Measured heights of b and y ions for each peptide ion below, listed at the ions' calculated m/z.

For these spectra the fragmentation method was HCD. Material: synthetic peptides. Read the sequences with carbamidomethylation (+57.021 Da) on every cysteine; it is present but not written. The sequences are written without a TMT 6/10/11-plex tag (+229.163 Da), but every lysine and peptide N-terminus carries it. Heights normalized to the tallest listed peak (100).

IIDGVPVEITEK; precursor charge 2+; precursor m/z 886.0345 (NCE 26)
• 343.254, 28.6 <b1>
• 376.276, 21.4 <y1>
• 456.338, 17.9 <b2>
• 505.318, 7.1 <y2>
• 571.365, 75.0 <b3>
• 606.366, 10.7 <y3>
• 628.387, 14.3 <b4>
• 719.450, 10.7 <y4>
• 727.455, 89.3 <b5>
• 848.493, 7.1 <y5>
• 923.576, 3.6 <b7>
• 1044.614, 100.0 <y7>
• 1052.619, 7.1 <b8>
• 1143.682, 3.6 <y8>
• 1165.703, 7.1 <b9>
• 1200.704, 53.6 <y9>
• 1315.731, 14.3 <y10>
• 1395.793, 7.1 <b11>
• 1428.815, 17.9 <y11>

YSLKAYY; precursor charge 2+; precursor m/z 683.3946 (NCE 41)
• 182.081, 3.0 <y1>
• 345.145, 4.0 <y2>
• 393.234, 71.0 <b1>
• 475.807, 54.0 <b4 2+>
• 480.266, 100.0 <b2>
• 511.326, 26.0 <b5 2+>
• 592.858, 9.0 <b6 2+>
• 593.350, 57.0 <b3>
• 773.440, 27.0 <y4>
• 886.524, 11.0 <y5>
• 950.608, 2.0 <b4>
• 973.556, 24.0 <y6>

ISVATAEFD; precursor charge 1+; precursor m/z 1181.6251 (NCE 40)
• 281.113, 3.0 <y2>
• 343.254, 65.0 <b1>
• 430.286, 100.0 <b2>
• 529.355, 40.0 <b3>
• 600.392, 40.0 <b4>
• 701.440, 17.0 <b5>
• 772.477, 4.0 <b6>
• 901.519, 2.0 <b7>

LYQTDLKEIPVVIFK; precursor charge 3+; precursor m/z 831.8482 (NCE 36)
• 343.254, 31.0 <b1>
• 376.276, 34.0 <y1>
• 506.318, 4.0 <b2>
• 523.344, 22.0 <y2>
• 634.376, 5.0 <b3>
• 636.428, 24.0 <y3>
• 660.900, 17.0 <b7 2+>
• 725.421, 100.0 <b8 2+>
• 735.497, 17.0 <y4>
• 766.005, 6.0 <y9 2+>
• 781.963, 78.0 <b9 2+>
• 822.547, 26.0 <y10 2+>
• 830.490, 5.0 <b10 2+>
• 850.451, 27.0 <b5>
• 880.024, 12.0 <b11 2+>
• 929.558, 14.0 <b12 2+>
• 930.584, 7.0 <y12 2+>
• 931.618, 76.0 <y6>
• 963.535, 6.0 <b6>
• 986.100, 6.0 <b13 2+>
• 1044.702, 8.0 <y7>
• 1076.145, 13.0 <y14 2+>
• 1173.745, 5.0 <y8>
• 1449.835, 7.0 <b8>

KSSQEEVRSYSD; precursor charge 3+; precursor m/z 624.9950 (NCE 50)
• 134.045, 22.0 <y1>
• 221.077, 40.0 <y2>
• 294.218, 15.0 <b1 2+>
• 337.734, 13.0 <b2 2+>
• 381.250, 31.0 <b3 2+>
• 384.140, 3.0 <y3>
• 445.279, 57.0 <b4 2+>
• 509.800, 95.0 <b5 2+>
• 574.322, 100.0 <b6 2+>
• 587.428, 7.0 <b1>
• 623.856, 12.0 <b7 2+>
• 627.273, 10.0 <y5>
• 674.460, 5.0 <b2>
• 726.342, 33.0 <y6>
• 761.492, 3.0 <b3>
• 855.384, 10.0 <y7>
• 889.551, 4.0 <b4>
• 1018.593, 4.0 <b5>
• 1147.636, 3.0 <b6>
• 1199.517, 3.0 <y10>
• 1286.550, 9.0 <y11>

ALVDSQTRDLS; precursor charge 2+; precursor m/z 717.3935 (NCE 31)
• 301.207, 39.0 <b1>
• 414.291, 29.0 <b2>
• 513.360, 23.0 <b3>
• 550.817, 15.0 <b8 2+>
• 591.310, 10.0 <y5>
• 608.330, 75.0 <b9 2+>
• 628.387, 100.0 <b4>
• 664.872, 39.0 <b10 2+>
• 715.419, 12.0 <b5>
• 719.368, 4.0 <y6>
• 806.400, 80.0 <y7>
• 843.477, 14.0 <b6>
• 921.427, 12.0 <y8>
• 944.525, 4.0 <b7>
• 1020.496, 13.0 <y9>
• 1133.580, 12.0 <y10>

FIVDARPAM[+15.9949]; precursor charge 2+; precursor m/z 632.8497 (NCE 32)
• 166.053, 3.0 <y1>
• 237.090, 1.0 <y2>
• 334.143, 9.0 <y3>
• 377.239, 13.0 <b1>
• 466.282, 18.0 <b6 2+>
• 490.323, 12.0 <b2>
• 550.327, 6.0 <b8 2+>
• 561.281, 45.0 <y5>
• 589.391, 8.0 <b3>
• 676.308, 2.0 <y6>
• 704.418, 100.0 <b4>
• 775.377, 2.0 <y7>
• 775.455, 3.0 <b5>
• 888.461, 6.0 <y8>
• 931.556, 1.0 <b6>

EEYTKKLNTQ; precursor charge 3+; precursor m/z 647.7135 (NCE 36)
• 147.076, 33.7 <y1>
• 248.124, 25.8 <y2>
• 359.213, 76.4 <b1>
• 488.255, 100.0 <b2>
• 555.316, 20.2 <b5 2+>
• 595.387, 14.6 <y6 2+>
• 645.911, 25.8 <y7 2+>
• 651.319, 46.1 <b3>
• 727.443, 55.0 <y8 2+>
• 733.945, 27.0 <b6 2+>
• 752.366, 24.7 <b4>
• 790.487, 10.1 <b7 2+>
• 791.964, 57.3 <y9 2+>
• 832.509, 46.1 <y5>
• 847.508, 41.6 <b8 2+>
• 1109.624, 9.0 <b5>